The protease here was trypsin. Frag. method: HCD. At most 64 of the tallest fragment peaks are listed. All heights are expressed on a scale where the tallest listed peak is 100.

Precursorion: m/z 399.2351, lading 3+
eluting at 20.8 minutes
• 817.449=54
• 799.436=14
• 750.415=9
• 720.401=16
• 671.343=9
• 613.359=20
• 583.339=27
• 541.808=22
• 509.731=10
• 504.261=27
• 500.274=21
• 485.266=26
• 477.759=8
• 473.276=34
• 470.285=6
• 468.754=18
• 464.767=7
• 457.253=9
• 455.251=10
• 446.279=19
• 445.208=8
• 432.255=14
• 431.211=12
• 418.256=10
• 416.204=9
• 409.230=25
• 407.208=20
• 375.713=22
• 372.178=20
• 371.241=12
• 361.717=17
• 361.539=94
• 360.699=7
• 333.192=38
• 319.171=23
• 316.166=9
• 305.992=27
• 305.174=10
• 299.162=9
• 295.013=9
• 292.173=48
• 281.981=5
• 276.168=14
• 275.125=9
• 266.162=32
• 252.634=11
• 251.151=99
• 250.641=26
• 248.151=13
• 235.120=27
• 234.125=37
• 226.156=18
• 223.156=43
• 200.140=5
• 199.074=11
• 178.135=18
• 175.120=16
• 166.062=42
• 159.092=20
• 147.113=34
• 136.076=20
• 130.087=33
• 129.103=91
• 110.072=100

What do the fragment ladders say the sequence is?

The neutral mass of the precursor (m/z 399.2351, 3+) is 1194.683 Da.

y ladder as read from the C-terminus, with water plus a proton (19.018) as the base:
y1 147.113: +128.095 = K
y2 333.192: +186.079 = W
y3 446.279: +113.087 = L/I
y4 583.339: +137.060 = H
y5 720.401: +137.062 = H
y6 817.449: +97.048 = P
Delta (MH+ - last y): 378.24 = a gap, left open

Series: b; read from: N-terminus; start: a proton (1.007):
b2 251.151: +250.144 = perhaps H + L/I (order unknown)
b 613.359: +362.208 = a gap, left open
b 750.415: +137.056 = H
Taking water and the last b ion from MH+ leaves 427.27 = a gap, left open

Given the precursor mass, the b ion at 251.151 and the y ion at 817.449 break bonds that are 128.10 apart: K

Combined: [250.144 Da]KPHHLWK. These steps give only the mass of each gap. Each L may be isoleucine.

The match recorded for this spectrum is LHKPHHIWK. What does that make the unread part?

LH weighs 250.143, for the gap of 250.144.
The whole peptide comes to 1194.677 Da, against 1194.683 measured.

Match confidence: near certain
Peak annotations:
110.072,imm. H
129.103,y1-H2O
130.087,y1-NH3
147.113,y1
159.092,imm. W
223.156,a2
226.156,int. KP
235.120,int. PH
251.151,b2
266.162,int. HK
275.125,int. HH
292.173,y4++
316.166,y2-NH3
333.192,y2
360.699,y5++
361.539,y8+++
372.178,int. PHH
375.713,b6++
409.230,y6++
432.255,b7++
446.279,y3
464.767,y7-NH3++
473.276,y7++
485.266,int. PHHI
500.274,int. HKPH
541.808,y8++
583.339,y4
613.359,b5
671.343,int. PHHIW
720.401,y5
750.415,b6
817.449,y6